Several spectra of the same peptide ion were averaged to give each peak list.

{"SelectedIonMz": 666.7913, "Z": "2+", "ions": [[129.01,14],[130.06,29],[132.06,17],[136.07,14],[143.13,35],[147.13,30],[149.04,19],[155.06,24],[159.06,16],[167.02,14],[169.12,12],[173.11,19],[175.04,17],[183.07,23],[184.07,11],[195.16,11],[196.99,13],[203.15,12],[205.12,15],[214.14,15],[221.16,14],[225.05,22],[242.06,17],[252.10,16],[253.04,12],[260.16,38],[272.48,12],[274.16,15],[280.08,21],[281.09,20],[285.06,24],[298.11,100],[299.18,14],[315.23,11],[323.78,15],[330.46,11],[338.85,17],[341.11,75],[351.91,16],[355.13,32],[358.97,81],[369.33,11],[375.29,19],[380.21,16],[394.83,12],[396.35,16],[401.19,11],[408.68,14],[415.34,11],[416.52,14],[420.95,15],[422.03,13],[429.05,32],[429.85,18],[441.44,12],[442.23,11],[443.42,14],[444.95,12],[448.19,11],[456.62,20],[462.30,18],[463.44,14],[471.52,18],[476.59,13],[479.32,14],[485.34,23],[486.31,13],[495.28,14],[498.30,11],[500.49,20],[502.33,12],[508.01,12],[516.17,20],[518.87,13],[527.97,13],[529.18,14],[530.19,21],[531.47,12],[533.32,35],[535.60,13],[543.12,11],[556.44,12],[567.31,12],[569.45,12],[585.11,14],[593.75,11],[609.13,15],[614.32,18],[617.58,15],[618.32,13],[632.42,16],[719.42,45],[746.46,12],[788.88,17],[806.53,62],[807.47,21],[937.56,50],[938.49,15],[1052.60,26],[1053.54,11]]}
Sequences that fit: {"S(ph)LDMSSVASDLK": "99%"}
Modified residues: phosphorylation on S1; Molecular formula: C51H90N13O24PS; Calculated monoisotopic mass: 1331.5680 Da; Share of listed intensity explained: 30%; Stretches of unproven order: S1-L2
Annotated peaks: b3-H3PO4 at 298.11, y8 at 806.53, y9 at 937.56, y7 at 719.42, y2 at 260.16, y5 at 533.32, y1 at 147.13, y1-NH3 at 130.06, y10 at 1052.60, b2-H3PO4 at 183.07, y8 isotope at 807.47, b2 at 281.09, b5-H3PO4 at 516.17, y3 at 375.29, b5 or y6-H2O at 614.32, y4 at 462.30, y6 at 632.42, y9 isotope at 938.49, y10 isotope at 1053.54

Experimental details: The sample is from Zea mays. Fragmentation used: HCD. Fragment m/z values are accurate only to about 0.5.